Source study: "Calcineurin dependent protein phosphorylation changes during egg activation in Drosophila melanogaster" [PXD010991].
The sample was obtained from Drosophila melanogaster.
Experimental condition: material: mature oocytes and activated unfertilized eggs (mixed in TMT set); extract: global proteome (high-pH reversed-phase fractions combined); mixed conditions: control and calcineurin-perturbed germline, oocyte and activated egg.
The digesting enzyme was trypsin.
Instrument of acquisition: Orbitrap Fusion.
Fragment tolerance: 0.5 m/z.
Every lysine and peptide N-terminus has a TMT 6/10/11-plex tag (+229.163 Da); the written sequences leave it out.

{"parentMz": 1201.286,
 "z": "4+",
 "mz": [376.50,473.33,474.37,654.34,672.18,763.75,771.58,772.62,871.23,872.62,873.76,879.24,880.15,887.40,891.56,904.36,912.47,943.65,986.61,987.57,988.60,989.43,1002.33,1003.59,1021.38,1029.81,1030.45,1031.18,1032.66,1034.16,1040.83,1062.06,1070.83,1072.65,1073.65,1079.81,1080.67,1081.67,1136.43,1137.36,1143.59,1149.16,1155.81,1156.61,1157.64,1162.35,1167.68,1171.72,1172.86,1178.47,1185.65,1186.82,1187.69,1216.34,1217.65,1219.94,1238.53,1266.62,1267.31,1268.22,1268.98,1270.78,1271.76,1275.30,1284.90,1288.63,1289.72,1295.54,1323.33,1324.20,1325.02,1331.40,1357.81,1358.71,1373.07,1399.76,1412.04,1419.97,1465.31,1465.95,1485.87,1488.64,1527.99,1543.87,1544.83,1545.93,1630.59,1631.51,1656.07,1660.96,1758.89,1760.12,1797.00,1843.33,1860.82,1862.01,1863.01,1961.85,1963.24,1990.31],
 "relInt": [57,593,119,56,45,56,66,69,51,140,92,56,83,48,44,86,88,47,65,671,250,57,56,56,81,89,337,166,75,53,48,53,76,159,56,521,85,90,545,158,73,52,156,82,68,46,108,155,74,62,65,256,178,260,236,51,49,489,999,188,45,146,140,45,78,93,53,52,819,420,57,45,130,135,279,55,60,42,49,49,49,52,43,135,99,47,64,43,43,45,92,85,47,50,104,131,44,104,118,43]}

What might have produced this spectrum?
  IANNETDPADSWDVDDAVITPEDEEVEDAEFTEGEAT(+79.97)PK | strong

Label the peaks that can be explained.
* 1323.33 = y21^2
* 987.57 = b7
* 473.33 = y2
* 1136.43 = b19^2
* 1079.81 = b18^2
* 1266.62 = y20^2
* 1373.07 = y22^2
* 1216.34 = y19^2
* 1186.82 = b20^2
* 988.60 = b7 M+1
* 1217.65 = y20-H3PO4^2
* 1155.81 = b9
* 1270.78 = b10
* 872.62 = b6
* 1543.87 = b12
* 1358.71 = b11 M+1
* 1357.81 = b11
* 474.37 = y2 M+1
* 1544.83 = b12 M+1
* 1288.63 = y9
* 873.76 = b6 M+1
* 1156.61 = b9 M+1
* 771.58 = b5
* 1630.59 = y27^2
* 376.50 = y1
* 654.34 = y3
* 1289.72 = y9 M+1
* 1465.95 = y24^2